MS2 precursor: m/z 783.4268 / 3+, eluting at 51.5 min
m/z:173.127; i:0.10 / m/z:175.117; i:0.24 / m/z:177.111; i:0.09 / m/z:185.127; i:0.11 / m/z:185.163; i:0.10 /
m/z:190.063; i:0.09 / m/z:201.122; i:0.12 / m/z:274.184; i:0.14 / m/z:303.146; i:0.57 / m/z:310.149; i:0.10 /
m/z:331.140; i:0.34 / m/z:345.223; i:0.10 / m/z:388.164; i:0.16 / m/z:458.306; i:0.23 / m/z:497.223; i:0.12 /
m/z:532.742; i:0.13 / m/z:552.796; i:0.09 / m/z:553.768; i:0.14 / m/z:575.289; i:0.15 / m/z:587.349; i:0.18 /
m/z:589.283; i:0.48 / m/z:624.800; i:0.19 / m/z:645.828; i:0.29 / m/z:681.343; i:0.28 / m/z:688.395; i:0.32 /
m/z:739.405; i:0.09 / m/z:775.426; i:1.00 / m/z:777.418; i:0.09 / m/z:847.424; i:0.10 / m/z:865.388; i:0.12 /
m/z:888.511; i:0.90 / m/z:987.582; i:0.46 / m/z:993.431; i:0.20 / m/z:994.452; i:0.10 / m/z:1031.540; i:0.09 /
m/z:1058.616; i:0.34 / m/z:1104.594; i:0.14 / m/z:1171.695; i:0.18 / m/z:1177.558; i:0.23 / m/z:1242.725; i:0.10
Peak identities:
175.117	y1
274.184	y2
345.223	y3
458.306	y4
587.349	y5
688.395	y6
775.426	y7
888.511	y8
987.582	y9
1058.616	y10
1171.695	y11
1242.725	y12
331.140	b2
388.164	b3
865.388	b7
993.431	b8
497.223	b8 2+
553.768	b9 2+
1177.558	b10
589.283	b10 2+
645.828	b11 2+
681.343	b12 2+
190.063	a1
303.146	a2
777.418	p-H2O 3+
173.127	int(LS-CO)
185.127	int(IA)
201.122	int(LS)
Peptide: (cam)-C(cam)LGFSDKQIALAVLSTELAVR (prob. 65%)
Observed mass: 2347.259 Da

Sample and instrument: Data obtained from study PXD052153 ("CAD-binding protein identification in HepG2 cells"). Origin (species): Homo sapiens. The study asks how CAD (trifunctional carbamoyl-phosphate synthase, aspartate transcarbamoylase, dihydroorotase) promotes cancer cell proliferation. FLAG-tagged CAD was affinity-purified from stably expressing HepG2 cells, and co-purifying proteins were identified by tandem mass spectrometry. Sample details: strain: HepG2; material: cell lysate; genotype: stable expression of FLAG-tagged CAD; treatment: pull-down with bait FLAG-CAD; extract: anti-FLAG M2 affinity purification, on-bead tryptic digest. Digested with trypsin. Spectra were recorded on Q Exactive using HCD fragmentation.